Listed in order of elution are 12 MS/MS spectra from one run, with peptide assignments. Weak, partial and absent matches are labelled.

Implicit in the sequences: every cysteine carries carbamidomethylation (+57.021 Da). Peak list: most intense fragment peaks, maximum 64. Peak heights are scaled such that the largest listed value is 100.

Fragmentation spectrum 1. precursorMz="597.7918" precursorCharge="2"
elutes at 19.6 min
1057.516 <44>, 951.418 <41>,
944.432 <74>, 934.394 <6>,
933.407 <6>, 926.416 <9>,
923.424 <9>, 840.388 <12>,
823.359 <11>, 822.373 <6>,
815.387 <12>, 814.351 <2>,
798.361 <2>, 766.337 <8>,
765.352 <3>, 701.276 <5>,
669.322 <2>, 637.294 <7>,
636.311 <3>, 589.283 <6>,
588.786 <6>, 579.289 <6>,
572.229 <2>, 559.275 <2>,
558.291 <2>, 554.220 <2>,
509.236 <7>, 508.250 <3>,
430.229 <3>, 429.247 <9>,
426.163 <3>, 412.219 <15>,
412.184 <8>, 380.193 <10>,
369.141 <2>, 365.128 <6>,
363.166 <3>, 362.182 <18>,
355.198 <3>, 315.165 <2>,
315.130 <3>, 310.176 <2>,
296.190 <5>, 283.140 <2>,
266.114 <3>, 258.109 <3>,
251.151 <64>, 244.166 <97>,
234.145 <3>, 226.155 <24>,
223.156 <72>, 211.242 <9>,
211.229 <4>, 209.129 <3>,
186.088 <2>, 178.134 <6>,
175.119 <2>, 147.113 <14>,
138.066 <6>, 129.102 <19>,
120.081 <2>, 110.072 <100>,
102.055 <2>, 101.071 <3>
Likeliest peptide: HLEQQ[Deamidated]EGQPK (uncertain) or HLEQ[Deamidated]QEGQPK (uncertain)
The peaks do not settle the modification site.
Protein's organism: Homo sapiens
Peak assignments (first sequence):
mz,ion
110.072,imm(H)
244.166,y2
944.432,y8
223.156,a2
251.151,b2
1057.516,y9
951.418,b8
226.155,y2-H2O
129.102,y1-H2O
362.182,b3-H2O
412.219,y4-NH3
147.113,y1
815.387,y7
823.359,b7
380.193,b3
923.424,a8
926.416,y8-H2O
429.247,y4
766.337,b6
412.184,b7++
637.294,b5
589.283,parent-NH3++
588.786,parent-H2O++
934.394,b8-NH3
933.407,b8-H2O
355.198,y3-NH3
508.250,b4
315.130,int EGQ
258.109,int EQ
101.071,imm(Q)
798.361,y7-NH3
186.088,int GQ
102.055,imm(E)
669.322,y6-H2O
558.291,y5
283.140,int GQP

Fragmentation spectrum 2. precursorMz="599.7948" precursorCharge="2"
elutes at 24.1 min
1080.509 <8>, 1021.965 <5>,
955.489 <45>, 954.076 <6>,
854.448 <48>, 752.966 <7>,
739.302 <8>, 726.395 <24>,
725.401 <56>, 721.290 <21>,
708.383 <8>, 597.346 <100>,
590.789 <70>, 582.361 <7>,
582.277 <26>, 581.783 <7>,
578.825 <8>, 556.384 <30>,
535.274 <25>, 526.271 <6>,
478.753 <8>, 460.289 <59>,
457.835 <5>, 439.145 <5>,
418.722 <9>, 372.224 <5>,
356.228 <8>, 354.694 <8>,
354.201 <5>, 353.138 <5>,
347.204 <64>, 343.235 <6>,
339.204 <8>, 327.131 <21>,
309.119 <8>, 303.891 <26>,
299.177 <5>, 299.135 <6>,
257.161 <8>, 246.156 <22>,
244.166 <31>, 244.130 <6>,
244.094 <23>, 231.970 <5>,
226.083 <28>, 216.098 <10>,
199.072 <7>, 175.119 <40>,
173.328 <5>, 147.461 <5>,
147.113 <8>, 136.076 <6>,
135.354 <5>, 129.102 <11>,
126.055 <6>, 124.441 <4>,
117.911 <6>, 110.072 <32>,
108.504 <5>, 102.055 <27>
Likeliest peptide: ENTQ[Deamidated]QHITAR (favoured) or ENTQQ[Deamidated]HITAR (outside chance)
The peaks do not settle the modification site.
Protein's organism: Homo sapiens
Peak assignments (first sequence):
mz,ion
597.346,y5
590.789,parent-H2O++
347.204,y3
460.289,y4
725.401,y6
854.448,y7
955.489,y8
175.119,y1
110.072,imm(H)
226.083,b2-H2O
102.055,a1
535.274,y9++
244.094,b2
246.156,y2
327.131,b3-H2O
721.290,b6-H2O
216.098,a2
418.722,y7-H2O++
354.694,y6-NH3++
708.383,y6-NH3
739.302,b6
526.271,y9-H2O++
299.177,y5++
354.201,y6-H2O++

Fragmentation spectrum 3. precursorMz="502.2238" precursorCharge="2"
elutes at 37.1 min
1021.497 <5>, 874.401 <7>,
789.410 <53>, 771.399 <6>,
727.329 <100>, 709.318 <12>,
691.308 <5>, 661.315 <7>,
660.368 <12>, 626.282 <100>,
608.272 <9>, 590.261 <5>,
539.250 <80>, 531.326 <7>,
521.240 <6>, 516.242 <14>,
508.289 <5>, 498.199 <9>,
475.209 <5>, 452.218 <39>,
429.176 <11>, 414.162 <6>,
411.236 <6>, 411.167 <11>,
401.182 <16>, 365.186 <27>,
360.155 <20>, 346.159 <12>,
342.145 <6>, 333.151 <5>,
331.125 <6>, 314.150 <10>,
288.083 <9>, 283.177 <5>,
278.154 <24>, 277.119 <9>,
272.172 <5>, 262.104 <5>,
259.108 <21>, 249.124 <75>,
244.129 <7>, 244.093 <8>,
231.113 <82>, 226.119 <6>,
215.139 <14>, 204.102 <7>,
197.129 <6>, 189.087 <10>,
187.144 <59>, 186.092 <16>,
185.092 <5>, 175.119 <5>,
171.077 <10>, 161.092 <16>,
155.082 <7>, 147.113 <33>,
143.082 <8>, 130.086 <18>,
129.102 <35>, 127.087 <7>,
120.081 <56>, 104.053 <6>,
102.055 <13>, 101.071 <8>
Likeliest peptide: Q[Deamidated]FTSSSSMK (secure)
Intensity explained: 61%
Peak assignments:
mz,ion
626.282,y6
727.329,y7
539.250,y5
249.124,a2
120.081,imm(F)
452.218,y4
129.102,y1-H2O
147.113,y1
365.186,y3
278.154,y2
259.108,b2-H2O
360.155,b3-H2O
130.086,y1-NH3
161.092,int TS-CO
102.055,a1
709.318,y7-H2O
171.077,int TS-H2O
189.087,int TS
608.272,y6-H2O
277.119,b2
244.093,int SSS-H2O
874.401,y8
104.053,imm(M)
521.240,y5-H2O
262.104,int SSS

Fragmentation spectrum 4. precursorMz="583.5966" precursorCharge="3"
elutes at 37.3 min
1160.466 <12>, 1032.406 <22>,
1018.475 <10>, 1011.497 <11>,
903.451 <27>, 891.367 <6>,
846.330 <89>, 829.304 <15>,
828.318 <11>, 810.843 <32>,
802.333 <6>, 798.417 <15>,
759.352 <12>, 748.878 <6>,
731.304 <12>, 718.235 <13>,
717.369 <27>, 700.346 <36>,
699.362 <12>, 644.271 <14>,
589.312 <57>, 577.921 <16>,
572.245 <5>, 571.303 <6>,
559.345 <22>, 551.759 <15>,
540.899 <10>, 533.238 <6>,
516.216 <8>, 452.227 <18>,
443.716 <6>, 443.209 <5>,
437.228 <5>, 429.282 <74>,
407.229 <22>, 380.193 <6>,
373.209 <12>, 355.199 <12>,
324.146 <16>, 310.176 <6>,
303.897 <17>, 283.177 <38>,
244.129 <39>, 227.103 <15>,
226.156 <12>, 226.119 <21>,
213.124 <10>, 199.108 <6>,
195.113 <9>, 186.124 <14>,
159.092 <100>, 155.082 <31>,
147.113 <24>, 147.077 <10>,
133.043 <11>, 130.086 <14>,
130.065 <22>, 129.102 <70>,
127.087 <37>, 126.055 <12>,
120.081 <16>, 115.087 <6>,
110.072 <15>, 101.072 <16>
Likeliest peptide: KPECQ[Deamidated]SDWQCPGKK (secure)
Intensity explained: 71% | Protein's organism: Homo sapiens
Peak assignments:
mz,ion
159.092,imm(W)
846.330,b7
429.282,y4
129.102,y1-H2O
589.312,y5
283.177,int PGK
127.087,int PG-CO
700.346,y6-NH3
810.843,y13++
155.082,int PG
717.369,y6
903.451,y7
147.113,y1
1032.406,b8
452.227,y7++
577.921,parent-NH3+++
101.072,imm(Q)
227.103,int PE
829.304,b7-NH3
186.124,int GK
644.271,b5
130.086,y1-NH3
718.235,int PECQ[Deamidated]SD
1160.466,b9
226.156,b2
355.199,b3
731.304,b6
133.043,imm(C(cam))
828.318,b7-H2O
1018.475,y8
540.899,y13+++
443.716,y7-NH3++
802.333,y13-NH3++
199.108,int PE-CO
443.209,int CPGK

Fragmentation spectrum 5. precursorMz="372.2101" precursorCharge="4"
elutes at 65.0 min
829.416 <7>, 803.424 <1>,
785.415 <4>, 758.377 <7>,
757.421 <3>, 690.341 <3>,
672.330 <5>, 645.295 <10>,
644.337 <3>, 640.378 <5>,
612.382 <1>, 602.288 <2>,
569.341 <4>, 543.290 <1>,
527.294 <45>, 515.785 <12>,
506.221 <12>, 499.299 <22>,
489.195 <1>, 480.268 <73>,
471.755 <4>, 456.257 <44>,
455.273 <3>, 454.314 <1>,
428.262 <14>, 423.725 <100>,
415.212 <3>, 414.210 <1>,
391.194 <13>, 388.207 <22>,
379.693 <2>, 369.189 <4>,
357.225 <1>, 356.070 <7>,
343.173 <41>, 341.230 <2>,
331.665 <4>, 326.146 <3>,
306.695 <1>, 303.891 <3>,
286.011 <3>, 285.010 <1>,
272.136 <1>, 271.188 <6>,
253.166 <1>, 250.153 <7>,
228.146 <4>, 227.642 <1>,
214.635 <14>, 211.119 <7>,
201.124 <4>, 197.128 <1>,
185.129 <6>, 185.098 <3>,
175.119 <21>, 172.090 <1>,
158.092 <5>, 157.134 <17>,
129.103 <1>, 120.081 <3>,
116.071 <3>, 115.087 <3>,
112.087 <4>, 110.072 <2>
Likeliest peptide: ARDLALAIRDSER (secure)
Intensity explained: 84% | Protein's organism: Homo sapiens
Peak assignments:
mz,ion
423.725,y7++
480.268,y8++
527.294,b5
456.257,b4
343.173,b3
388.207,y6++
499.299,a5
175.119,y1
157.134,int LA-CO
428.262,a4
391.194,y3
515.785,y9++
506.221,y4
645.295,y5-NH3
211.119,b2-NH3
829.416,y7-NH3
758.377,y6-NH3
185.129,int LA
640.378,b6
158.092,y1-NH3
112.087,imm(R-NH3)
331.665,y5++
228.146,b2
471.755,y8-NH3++
326.146,b3-NH3
415.212,y7-NH3++
379.693,y6-NH3++
341.230,int AIR
172.090,b3++
612.382,a6
272.136,int RD
489.195,y4-NH3
454.314,int LAIR

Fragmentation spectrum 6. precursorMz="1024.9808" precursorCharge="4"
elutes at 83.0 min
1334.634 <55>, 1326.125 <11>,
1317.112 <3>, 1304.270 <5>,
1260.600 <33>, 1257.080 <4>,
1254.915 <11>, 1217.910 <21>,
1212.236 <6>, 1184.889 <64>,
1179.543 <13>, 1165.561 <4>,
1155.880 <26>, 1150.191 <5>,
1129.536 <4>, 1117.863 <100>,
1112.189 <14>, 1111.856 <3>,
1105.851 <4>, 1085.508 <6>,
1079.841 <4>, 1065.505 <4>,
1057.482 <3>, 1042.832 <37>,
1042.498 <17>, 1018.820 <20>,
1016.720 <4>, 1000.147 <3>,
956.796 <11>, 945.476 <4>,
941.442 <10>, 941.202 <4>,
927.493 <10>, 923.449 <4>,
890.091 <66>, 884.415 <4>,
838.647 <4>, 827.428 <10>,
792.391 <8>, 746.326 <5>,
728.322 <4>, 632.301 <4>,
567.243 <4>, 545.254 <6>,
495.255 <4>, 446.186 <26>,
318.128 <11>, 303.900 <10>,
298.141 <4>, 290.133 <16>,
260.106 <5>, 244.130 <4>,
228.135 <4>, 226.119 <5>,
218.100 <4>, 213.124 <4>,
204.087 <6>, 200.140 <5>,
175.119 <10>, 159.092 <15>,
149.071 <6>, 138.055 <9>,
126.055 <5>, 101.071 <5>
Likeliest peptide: WMQVSNPEAGETVPGGQAQTGASTESGRQEWSSTHPRR (probable)
Intensity explained: 75% | Protein's organism: Homo sapiens
Peak assignments:
mz,ion
1117.863,y32+++
890.091,y25+++
1184.889,y34+++
1334.634,y25++
1042.832,y30+++ 13C
1260.600,y36+++
446.186,b3
1155.880,y33+++
1217.910,y35+++
1018.820,y29+++
1042.498,y30+++
290.133,a2
159.092,imm(W)
1326.125,y25-NH3++
956.796,y27+++
318.128,b2
175.119,y1
792.391,y13++
545.254,b4
1085.508,y31+++
1304.270,y37+++
101.071,imm(Q)
260.106,int MQ
200.140,int QV-CO
746.326,b6
1065.505,y19++
298.141,int PEA
1129.536,y20++
728.322,b6-H2O
228.135,int QV

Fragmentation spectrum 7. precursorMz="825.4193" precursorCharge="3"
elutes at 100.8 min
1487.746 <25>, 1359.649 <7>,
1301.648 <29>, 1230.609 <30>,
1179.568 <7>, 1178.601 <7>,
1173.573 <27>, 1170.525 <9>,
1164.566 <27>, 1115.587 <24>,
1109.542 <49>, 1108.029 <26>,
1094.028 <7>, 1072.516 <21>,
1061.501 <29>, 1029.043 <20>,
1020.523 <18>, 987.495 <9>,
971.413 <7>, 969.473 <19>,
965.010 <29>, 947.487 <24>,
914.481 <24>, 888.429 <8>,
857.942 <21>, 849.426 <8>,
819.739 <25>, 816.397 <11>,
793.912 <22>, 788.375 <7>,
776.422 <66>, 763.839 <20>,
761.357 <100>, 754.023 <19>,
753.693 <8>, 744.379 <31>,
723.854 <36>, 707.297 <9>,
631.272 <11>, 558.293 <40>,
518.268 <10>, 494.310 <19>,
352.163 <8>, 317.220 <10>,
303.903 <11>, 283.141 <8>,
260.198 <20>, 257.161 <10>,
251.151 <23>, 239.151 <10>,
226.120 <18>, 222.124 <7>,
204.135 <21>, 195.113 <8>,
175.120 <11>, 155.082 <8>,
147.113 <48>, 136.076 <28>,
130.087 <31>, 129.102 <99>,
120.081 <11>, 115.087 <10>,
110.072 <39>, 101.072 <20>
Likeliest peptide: KQCQ[Deamidated]TLQVSVADAEQRGENALK (secure)
Intensity explained: 53% | Protein's organism: Homo sapiens
Peak assignments:
mz,ion
129.102,y1-H2O
1109.542,y20++
147.113,y1
558.293,y10++
130.087,y1-NH3
744.379,y14++
1230.609,y11
1301.648,y12
965.010,y18++
1164.566,b21++
1108.029,b20++
819.739,parent-NH3+++
1487.746,y14
1115.587,y10
914.481,y17++
793.912,y15++
857.942,y16++
1072.516,b19++
101.072,imm(Q)
260.198,y2
969.473,b8-H2O
1020.523,y19-H2O++
120.081,b2-H2O++
239.151,b2-H2O
257.161,b2
987.495,b8
888.429,b7
849.426,y16-NH3++
1359.649,b12

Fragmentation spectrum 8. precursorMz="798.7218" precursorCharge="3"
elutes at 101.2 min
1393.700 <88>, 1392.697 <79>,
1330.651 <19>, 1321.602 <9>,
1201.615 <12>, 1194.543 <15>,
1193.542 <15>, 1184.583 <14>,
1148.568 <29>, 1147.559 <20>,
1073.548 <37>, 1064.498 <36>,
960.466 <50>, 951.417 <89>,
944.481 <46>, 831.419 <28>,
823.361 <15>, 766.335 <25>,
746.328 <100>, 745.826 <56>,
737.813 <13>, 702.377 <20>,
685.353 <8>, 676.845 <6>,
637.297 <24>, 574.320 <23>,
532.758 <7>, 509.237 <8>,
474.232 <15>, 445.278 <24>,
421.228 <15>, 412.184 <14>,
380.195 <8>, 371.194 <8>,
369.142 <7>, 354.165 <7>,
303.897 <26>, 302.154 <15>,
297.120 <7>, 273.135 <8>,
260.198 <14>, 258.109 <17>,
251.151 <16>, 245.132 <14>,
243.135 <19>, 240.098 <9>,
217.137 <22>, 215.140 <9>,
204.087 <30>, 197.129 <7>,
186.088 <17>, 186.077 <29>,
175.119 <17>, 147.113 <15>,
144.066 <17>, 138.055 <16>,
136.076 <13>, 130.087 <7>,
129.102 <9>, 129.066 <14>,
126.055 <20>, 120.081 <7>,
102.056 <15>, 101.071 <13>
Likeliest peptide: HLEQ[Deamidated]QEGQLEQLEEQEGQLK (probable)
Intensity explained: 42% | Protein's organism: Homo sapiens
Peak assignments:
mz,ion
951.417,b8
960.466,y8
1073.548,y9
1064.498,b9
831.419,y7
766.335,b6
445.278,y4
637.297,b5
574.320,y5
702.377,y6
1330.651,y11
251.151,b2
823.361,b7
1194.543,b10 13C
1193.542,b10
102.056,imm(E)
147.113,y1
1184.583,y10-NH3
260.198,y2
412.184,b7++
101.071,imm(Q)
1201.615,y10
129.102,y1-H2O
1321.602,b11
685.353,y6-NH3
509.237,b4
371.194,int QLE
380.195,b3
130.087,y1-NH3
532.758,b9++

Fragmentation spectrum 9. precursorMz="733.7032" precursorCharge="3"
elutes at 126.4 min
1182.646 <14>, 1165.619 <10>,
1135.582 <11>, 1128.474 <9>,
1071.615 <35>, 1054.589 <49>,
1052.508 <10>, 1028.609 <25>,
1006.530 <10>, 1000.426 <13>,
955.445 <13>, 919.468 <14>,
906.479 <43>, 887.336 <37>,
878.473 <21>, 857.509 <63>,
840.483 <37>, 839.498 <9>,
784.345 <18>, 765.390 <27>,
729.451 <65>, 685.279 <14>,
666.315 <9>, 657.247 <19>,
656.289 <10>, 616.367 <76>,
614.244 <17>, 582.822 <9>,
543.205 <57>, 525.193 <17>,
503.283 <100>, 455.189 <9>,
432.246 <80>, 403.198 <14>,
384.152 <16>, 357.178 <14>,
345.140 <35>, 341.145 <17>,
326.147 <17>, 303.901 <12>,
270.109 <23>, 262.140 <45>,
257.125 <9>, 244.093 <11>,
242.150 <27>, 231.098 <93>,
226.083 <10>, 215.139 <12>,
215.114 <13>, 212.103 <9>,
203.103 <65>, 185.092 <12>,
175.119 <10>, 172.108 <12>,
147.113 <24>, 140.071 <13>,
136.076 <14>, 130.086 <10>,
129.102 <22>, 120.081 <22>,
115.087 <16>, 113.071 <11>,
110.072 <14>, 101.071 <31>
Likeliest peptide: TENPGDASDLQGR[Deamidated]QLLAGLDK (secure)
Intensity explained: 72% | Protein's organism: Homo sapiens
Peak assignments:
mz,ion
503.283,y5
231.098,b2
432.246,y4
616.367,y6
729.451,y7
203.103,a2
857.509,y8
543.205,int PGDASD
1054.589,y10-NH3
262.140,y2
887.336,b9
840.483,y8-NH3
345.140,b3
1071.615,y10
101.071,imm(Q)
242.150,int LQ
147.113,y1
270.109,int PGD
129.102,y1-H2O
614.244,b6
341.145,int ENP
384.152,int NPGD
357.178,int DLQ
685.279,b7
1182.646,y11-NH3
919.468,y18-NH3++
215.114,int GR[Deamidated]
1000.426,b10
244.093,int EN
226.083,int EN-H2O
130.086,y1-NH3
212.103,int NP
839.498,y8-H2O
1128.474,b11

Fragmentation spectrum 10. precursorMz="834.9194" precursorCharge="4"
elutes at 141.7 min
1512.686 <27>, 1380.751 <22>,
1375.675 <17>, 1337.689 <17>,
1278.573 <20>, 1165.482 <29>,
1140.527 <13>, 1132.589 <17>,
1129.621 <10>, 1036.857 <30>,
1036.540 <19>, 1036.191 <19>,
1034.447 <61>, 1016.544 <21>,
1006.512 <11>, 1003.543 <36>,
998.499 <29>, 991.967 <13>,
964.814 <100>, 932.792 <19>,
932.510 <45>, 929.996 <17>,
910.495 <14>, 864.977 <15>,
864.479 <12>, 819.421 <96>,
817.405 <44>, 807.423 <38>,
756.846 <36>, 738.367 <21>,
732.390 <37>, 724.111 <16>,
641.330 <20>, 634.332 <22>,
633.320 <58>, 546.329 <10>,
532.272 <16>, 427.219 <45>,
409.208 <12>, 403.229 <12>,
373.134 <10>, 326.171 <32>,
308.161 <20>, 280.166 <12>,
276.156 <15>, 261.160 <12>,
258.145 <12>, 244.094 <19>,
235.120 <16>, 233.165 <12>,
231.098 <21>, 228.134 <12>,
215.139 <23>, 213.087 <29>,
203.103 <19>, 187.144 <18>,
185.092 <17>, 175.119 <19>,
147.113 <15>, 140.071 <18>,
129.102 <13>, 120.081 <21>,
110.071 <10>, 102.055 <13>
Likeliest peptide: ETLTPSELRDLVTQQLPHLMPSN[Deamidated]CGLEEK (probable)
Intensity explained: 38% | Protein's organism: Homo sapiens
Peak assignments:
mz,ion
964.814,y25+++
1034.447,y9
427.219,b4-H2O
756.846,y13++
326.171,b3-H2O
213.087,b2-H2O
998.499,y26+++
1165.482,y10
1512.686,y13
231.098,b2
1278.573,y11
203.103,y3++
1036.191,y27+++
1337.689,b12-NH3
276.156,y2
147.113,y1
102.055,a1
129.102,y1-H2O
991.967,y17++
258.145,y2-H2O
110.071,imm(H)

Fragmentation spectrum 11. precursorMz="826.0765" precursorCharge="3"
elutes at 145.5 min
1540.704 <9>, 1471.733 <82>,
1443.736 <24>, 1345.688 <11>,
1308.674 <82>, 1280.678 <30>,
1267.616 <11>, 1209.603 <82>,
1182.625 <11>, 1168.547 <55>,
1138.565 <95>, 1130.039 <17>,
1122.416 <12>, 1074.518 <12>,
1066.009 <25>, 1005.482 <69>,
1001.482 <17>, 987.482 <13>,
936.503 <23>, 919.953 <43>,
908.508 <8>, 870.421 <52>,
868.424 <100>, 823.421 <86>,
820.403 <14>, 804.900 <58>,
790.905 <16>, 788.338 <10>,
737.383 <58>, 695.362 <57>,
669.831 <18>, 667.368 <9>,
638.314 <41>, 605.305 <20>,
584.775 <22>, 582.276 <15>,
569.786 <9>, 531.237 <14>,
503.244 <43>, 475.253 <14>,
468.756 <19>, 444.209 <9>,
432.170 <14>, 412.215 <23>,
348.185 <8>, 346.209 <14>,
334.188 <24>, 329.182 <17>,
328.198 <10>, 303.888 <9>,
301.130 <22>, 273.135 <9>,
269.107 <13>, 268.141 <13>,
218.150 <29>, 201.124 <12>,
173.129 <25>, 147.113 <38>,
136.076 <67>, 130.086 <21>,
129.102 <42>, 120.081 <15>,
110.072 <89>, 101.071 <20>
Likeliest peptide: [Gln->pyro-Glu]-QRQWIQISDAVYHMVYEQAK (secure)
Intensity explained: 92% | Protein's organism: Homo sapiens
Peak assignments:
mz,ion
868.424,y7
1138.565,b9
110.072,imm(H)
823.421,b6
1471.733,b12
1209.603,b10
1308.674,b11
1005.482,y8
136.076,imm(Y)
804.900,b13++
737.383,y6
695.362,b5
1168.547,y9
870.421,b14++
503.244,y8++
919.953,b15++
129.102,y1-H2O
638.314,y5
147.113,y1
1280.678,a11
218.150,y2
1066.009,b17++
1443.736,a12
936.503,b7
412.215,b6++
301.130,int YH
584.775,y9++
130.086,y1-NH3
101.071,imm(Q)
605.305,b10++
468.756,b7++
669.831,y11++
1001.482,b16++
329.182,y3-NH3
1130.039,b18++
582.276,b4
820.403,parent-NH3+++
475.253,y4
531.237,int VYHM
346.209,y3
432.170,int YHM
268.141,b2
269.107,int HM
201.124,y2-NH3
1267.616,y10
328.198,y3-H2O
1540.704,y13
273.135,int YH-CO
569.786,b9++
444.209,int QISD
667.368,a5
908.508,a7
348.185,b5++

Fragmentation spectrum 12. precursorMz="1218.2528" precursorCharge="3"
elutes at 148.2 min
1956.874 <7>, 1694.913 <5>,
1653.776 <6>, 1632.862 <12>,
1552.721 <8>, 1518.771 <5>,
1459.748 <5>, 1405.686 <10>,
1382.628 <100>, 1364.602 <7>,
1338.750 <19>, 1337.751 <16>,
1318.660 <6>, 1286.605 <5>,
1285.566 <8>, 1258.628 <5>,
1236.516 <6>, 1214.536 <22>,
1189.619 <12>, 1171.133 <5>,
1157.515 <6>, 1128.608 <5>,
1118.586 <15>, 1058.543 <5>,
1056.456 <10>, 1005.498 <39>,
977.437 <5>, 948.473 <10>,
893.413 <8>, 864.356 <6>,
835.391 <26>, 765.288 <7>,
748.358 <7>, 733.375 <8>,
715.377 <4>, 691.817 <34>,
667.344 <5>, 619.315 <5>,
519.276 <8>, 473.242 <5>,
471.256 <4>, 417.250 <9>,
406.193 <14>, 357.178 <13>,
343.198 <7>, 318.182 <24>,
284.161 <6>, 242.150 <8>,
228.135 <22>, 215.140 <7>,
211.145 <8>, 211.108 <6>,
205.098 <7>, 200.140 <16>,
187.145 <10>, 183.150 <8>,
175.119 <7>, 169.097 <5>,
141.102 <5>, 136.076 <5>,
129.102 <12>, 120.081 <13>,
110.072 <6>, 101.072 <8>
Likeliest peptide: GFIVFNNDDWTFSLTLQTGLPAGTYCDVISGDK picked at isotope +1 (probable)
Intensity explained: 53%
Peak assignments:
mz,ion
1382.628,y13
691.817,y13++
318.182,b3
1214.536,y11
406.193,y4
120.081,imm(F)
129.102,y1-H2O
1056.456,y9
187.145,int LT-CO
417.250,b4
1552.721,y15
893.413,y8
519.276,y5
1285.566,y12
183.150,int LP-CO
211.145,int LP
733.375,y7
101.072,imm(Q)
242.150,int LQ
1364.602,y13-H2O
748.358,y14++
205.098,b2
215.140,int LT
343.198,int TLQ
1157.515,y10
1653.776,y16
169.097,int PA
141.102,int PA-CO
136.076,imm(Y)

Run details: The biological material was derived from Homo sapiens. Sample details: material: stimulated saliva; extract: LysC and trypsin digest; method: nano-LC C18 reversed phase, Q Exactive HF, top12 DDA HCD. Digestion enzyme: trypsin. Acquired with HCD fragmentation.